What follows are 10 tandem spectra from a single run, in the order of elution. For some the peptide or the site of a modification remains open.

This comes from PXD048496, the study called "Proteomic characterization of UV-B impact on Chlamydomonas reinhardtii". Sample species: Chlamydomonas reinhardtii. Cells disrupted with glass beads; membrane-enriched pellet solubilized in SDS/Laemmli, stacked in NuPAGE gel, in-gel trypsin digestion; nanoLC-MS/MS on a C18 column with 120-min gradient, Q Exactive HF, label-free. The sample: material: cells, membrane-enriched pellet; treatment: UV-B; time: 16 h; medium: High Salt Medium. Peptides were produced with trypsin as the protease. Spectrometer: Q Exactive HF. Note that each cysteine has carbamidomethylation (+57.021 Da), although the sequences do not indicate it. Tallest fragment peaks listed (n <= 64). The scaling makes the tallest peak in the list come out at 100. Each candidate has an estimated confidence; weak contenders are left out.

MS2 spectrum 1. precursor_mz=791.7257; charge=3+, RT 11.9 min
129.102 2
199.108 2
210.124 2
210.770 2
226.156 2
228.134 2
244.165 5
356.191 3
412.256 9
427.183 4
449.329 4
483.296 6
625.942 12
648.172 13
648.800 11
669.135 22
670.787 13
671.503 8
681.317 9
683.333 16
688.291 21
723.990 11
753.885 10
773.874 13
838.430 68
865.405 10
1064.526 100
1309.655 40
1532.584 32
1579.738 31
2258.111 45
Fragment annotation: y2 +PK = 244.165 | y4 +PA = 412.256 | y5 +A = 483.296 | y8 +PEE = 838.430 | y10 +PE = 1064.526 | b2 +[Formyl]-AK = 228.134 | b3 +Q = 356.191 | y1-H2O = 129.102 | y2-H2O = 226.156 | b2-H2O = 210.124 | internal PEEA = 427.183 | internal PKEEAQ = 683.333
Sequences that fit:
1. [Formyl]-AKQAAEPKEEAQPEPEEAPAPK (40%)

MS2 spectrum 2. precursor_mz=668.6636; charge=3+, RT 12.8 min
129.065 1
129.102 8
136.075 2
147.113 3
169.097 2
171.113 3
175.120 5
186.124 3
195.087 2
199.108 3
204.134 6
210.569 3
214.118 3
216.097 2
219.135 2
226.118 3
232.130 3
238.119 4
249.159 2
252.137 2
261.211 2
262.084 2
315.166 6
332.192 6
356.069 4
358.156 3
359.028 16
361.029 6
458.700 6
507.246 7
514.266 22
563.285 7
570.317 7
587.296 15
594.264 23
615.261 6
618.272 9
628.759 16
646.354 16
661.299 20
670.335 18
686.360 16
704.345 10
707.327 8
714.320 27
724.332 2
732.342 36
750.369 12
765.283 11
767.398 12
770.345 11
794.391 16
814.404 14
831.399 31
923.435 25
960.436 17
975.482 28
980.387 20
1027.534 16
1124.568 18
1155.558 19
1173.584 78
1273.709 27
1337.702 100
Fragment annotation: y1 +K = 147.113 | y2 +G = 204.134 | y3 +Q = 332.192 | y6 +SNI = 646.354 | y10 = 975.482 | y12 +PT = 1173.584 | y12^2 = 587.296 | b5 = 514.266 | b6 +M[Oxidation] = 661.299 | b7 +A = 732.342 | b8 +V = 831.399 | y2-H2O = 186.124 | y3-NH3 = 315.166 | y12-H2O = 1155.558 | b2-H2O = 226.118 | b7-H2O = 714.320 | b7-NH3^2 = 358.156 | a1 = 129.102 | internal TGG = 216.097
Sequences that fit:
1. [Formyl]-KSGVNM[Oxidation]AVPTGGSQSNIQGK (30%)

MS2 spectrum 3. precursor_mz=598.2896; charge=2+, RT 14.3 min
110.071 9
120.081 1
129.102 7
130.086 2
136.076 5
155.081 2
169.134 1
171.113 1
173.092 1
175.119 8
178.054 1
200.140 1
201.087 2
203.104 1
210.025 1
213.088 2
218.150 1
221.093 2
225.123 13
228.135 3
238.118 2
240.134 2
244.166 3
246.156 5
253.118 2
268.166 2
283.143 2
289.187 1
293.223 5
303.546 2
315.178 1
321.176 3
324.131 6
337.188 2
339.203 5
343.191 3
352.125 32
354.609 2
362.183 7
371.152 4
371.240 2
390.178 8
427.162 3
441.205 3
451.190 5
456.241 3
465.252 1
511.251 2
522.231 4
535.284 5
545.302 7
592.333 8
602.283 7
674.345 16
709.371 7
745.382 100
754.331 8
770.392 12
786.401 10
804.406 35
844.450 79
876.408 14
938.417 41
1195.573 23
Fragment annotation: y1 +R = 175.119 | y2 +A = 246.156 | y5 +VAE = 545.302 | y6 +E = 674.345 | y7 +A = 745.382 | y8 +V = 844.450 | b3 +[Formyl]-DAH = 352.125 | b4 +V = 451.190 | b5 +A = 522.231 | a3 = 324.131 | parent = 1195.573 | internal VA = 171.113 | internal AE-CO = 173.092 | internal AE = 201.087 | immonium H = 110.071
Sequences that fit:
1. [Formyl]-DAHVAEVAEAR (80%)

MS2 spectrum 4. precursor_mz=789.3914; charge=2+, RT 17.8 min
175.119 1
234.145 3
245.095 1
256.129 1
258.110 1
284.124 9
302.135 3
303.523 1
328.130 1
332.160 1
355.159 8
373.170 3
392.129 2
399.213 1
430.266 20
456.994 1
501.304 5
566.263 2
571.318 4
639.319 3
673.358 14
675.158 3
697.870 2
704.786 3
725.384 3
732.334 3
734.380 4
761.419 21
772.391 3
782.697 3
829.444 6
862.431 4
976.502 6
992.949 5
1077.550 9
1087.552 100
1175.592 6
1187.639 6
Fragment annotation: y2 +SK = 234.145 | y4 +PV = 430.266 | y5 +A = 501.304 | y7 +PY = 761.419 | y9 +TN = 976.502 | y10 +T = 1077.550 | b3 +[Formyl]-TAT = 302.135 | b4 +A = 373.170 | b3-H2O = 284.124 | b4-H2O = 355.159 | internal PYA = 332.160
Sequences that fit:
1. [Formyl]-TATAQTTNPYAPVSK (85%)
Intensity explained: 32%
Protein's organism: Chlamydomonas reinhardtii

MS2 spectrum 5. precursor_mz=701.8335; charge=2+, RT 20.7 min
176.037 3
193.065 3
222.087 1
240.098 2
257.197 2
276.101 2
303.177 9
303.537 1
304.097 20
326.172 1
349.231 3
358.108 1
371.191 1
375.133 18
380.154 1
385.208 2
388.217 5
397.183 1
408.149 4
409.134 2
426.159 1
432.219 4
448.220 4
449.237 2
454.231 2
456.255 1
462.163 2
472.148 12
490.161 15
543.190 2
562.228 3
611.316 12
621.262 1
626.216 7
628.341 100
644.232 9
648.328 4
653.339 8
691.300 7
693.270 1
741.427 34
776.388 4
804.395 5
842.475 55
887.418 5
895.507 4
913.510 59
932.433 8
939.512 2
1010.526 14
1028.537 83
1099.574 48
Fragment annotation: y2 +QR = 303.177 | y3 +E = 432.219 | y5 +PV = 628.341 | y6 +L = 741.427 | y7 +T = 842.475 | y8 +A = 913.510 | y9 +D = 1028.537 | y10 +A = 1099.574 | b1 +[Formyl]-M[Oxidation] = 176.037 | b2 +Q = 304.097 | b3 +A = 375.133 | b4 +D = 490.161 | y5-NH3 = 611.316 | y8-H2O = 895.507 | y9-H2O = 1010.526 | b2-CH4SO = 240.098 | b3-NH3 = 358.108 | b4-CH4SO = 426.159 | b4-H2O = 472.148 | b5-H2O = 543.190 | b6-H2O = 644.232 | a2 = 276.101 | a4 = 462.163 | internal PVE = 326.172 | internal PVEQ = 454.231
Sequences that fit:
1. [Formyl]-M[Oxidation]QADATLPVEQR (85%)
Intensity explained: 85%
Protein's organism: Chlamydomonas reinhardtii

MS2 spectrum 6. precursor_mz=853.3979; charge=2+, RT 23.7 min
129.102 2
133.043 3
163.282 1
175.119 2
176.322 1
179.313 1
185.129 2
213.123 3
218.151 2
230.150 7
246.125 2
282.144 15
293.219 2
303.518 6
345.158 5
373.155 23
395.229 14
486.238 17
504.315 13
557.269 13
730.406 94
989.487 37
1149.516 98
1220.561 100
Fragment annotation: y2 +AK = 218.151 | y5 +KGT = 504.315 | y7 +PE = 730.406 | y10 +GSD = 989.487 | y11 +C = 1149.516 | y12 +A = 1220.561 | b2 +[Formyl]-AL = 213.123 | b3 +C = 373.155 | b4 +L = 486.238 | b5 +A = 557.269 | y1-H2O = 129.102 | a2 = 185.129 | a3 = 345.158 | immonium C(cam) = 133.043
Sequences that fit:
1. [Formyl]-ALCLACGSDPEKGTAK (85%)
Intensity explained: 89%

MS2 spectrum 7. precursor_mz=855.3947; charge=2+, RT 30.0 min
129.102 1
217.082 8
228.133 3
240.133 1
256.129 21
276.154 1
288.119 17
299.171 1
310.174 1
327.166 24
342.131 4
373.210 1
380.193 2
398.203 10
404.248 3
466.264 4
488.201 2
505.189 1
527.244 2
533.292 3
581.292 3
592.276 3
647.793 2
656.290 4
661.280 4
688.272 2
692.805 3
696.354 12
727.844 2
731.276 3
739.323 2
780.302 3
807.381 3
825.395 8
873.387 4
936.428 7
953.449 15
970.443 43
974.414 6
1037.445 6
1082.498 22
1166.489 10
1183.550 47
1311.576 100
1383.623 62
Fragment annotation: y2 +EK = 276.154 | y3 +K = 404.248 | y4 +E = 533.292 | y5 +Y = 696.354 | y6 +E = 825.395 | y7 +Q = 953.449 | y8 +E = 1082.498 | y9 +T = 1183.550 | y9^2 = 592.276 | y11 +AE = 1383.623 | b2 +[Formyl]-NL = 256.129 | b3 +A = 327.166 | b4 +A = 398.203 | b5 +E = 527.244 | y1-H2O = 129.102 | y6-H2O = 807.381 | y7-NH3 = 936.428 | y10-H2O^2 = 647.793 | b4-H2O = 380.193 | b7-H2O = 739.323 | a2 = 228.133 | a3 = 299.171 | internal ETEQ = 488.201
Sequences that fit:
1. [Formyl]-NLAAETEQEYEKEK (85%)
Intensity explained: 53%

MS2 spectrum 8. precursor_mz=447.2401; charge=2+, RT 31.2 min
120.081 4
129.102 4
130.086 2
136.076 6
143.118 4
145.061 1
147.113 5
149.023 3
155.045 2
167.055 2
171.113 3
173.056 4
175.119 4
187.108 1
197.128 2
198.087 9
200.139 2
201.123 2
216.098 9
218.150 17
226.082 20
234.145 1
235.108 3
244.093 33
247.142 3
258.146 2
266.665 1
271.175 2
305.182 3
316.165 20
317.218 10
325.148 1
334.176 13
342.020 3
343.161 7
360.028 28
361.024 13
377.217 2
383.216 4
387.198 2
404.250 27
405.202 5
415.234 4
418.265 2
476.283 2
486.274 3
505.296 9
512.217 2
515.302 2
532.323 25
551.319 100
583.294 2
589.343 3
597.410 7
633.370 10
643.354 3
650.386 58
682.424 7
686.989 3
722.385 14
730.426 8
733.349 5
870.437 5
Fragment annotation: y1 +K = 147.113 | y2 +A = 218.150 | y3 +V = 317.218 | y4 +S = 404.250 | y5 +F = 551.319 | y6 +V = 650.386 | b2 +[Formyl]-GS = 173.056 | b3 +A = 244.093 | b4 +V = 343.161 | y1-H2O = 129.102 | y1-NH3 = 130.086 | y2-H2O = 200.139 | y2-NH3 = 201.123 | b2-H2O = 155.045 | b3-H2O = 226.082 | b4-H2O = 325.148 | a2 = 145.061 | a3 = 216.098 | internal AV-CO = 143.118 | internal AV = 171.113 | internal SV = 187.108 | internal FS = 235.108 | internal VF = 247.142 | internal SAV = 258.146 | internal VFS-H2O = 316.165 | internal VFS = 334.176 | immonium F = 120.081
Sequences that fit:
1. [Formyl]-GSAVFSVAK (85%)
Intensity explained: 63%

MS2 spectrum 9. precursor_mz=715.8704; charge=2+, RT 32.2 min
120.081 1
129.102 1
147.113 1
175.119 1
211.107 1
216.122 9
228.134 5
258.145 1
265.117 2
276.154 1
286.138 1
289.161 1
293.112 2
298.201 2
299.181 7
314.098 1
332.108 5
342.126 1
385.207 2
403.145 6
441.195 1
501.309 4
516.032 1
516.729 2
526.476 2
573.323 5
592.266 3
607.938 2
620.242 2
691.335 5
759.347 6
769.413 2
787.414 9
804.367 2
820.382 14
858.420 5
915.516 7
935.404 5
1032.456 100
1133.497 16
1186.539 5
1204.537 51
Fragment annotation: y1 +K = 147.113 | y2 +E = 276.154 | y5 +PSL = 573.323 | y7 +DV = 787.414 | y8 +K = 915.516 | b3 +[Formyl]-SSE = 332.108 | b4 +A = 403.145 | b7 +LKD = 759.347 | b8 +V = 858.420 | y1-H2O = 129.102 | y2-H2O = 258.145 | y7-H2O = 769.413 | y7-H2O^2 = 385.207 | b3-H2O = 314.098
Sequences that fit:
1. [Formyl]-SSEALKDVPSLEK (85%)
Intensity explained: 18%
Protein's organism: Chlamydomonas reinhardtii

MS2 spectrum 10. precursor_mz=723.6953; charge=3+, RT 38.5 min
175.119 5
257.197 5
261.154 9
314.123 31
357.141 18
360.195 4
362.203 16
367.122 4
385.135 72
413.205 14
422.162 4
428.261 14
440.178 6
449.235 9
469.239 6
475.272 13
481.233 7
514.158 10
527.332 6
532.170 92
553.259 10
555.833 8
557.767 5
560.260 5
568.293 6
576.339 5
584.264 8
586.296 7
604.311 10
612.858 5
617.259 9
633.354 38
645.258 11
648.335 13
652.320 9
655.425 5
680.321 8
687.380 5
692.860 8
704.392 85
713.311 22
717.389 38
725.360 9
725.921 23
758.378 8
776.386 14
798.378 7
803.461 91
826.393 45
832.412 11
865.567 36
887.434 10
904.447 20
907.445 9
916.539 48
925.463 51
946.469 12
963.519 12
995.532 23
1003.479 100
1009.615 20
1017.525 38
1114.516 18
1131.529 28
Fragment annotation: y1 +R = 175.119 | y5 = 604.311 | y6 +L = 717.389 | y7 +D = 832.412 | y8 +N = 946.469 | y9 +G = 1003.479 | y10 +Q = 1131.529 | b5 = 469.239 | b6 +D = 584.264 | b7 +E = 713.311 | b8 +L = 826.393 | b9 +V = 925.463 | y5-H2O = 586.296 | y10-NH3 = 1114.516 | y10-NH3^2 = 557.767 | b9-H2O = 907.445
Sequences that fit:
1. SD[Dehydrated]GVKDELVLQGNDLENVSR (50%)
2. SDGVKD[Dehydrated]ELVLQGNDLENVSR (20%)
3. S[Dehydrated]DGVKDELVLQGNDLENVSR (15%)
Protein's organism: Chlamydomonas reinhardtii